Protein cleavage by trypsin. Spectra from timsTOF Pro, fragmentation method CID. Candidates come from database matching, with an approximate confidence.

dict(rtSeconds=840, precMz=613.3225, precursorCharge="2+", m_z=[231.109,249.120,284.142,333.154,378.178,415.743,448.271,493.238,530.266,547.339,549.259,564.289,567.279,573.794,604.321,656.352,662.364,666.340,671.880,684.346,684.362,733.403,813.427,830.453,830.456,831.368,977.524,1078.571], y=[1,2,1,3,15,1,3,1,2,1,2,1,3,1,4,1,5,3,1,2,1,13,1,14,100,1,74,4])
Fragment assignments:
231.109 b2-H2O
249.120 b2
378.178 b3-H2O
448.271 y4
493.238 b4
547.339 y5
604.321 prec-H2O(2+)
662.364 y6
733.403 y7
813.427 y8-NH3
830.456 y8
977.524 y9
1078.571 y10
Proposed peptide: FTFPADVTTVK
Est. probability: 99%
Formula: C58H88N12O17 | Calculated monoisotopic mass: 1224.6390 Da | Cleavage: one end was not made by the enzyme | Order taken from the database: T8-K11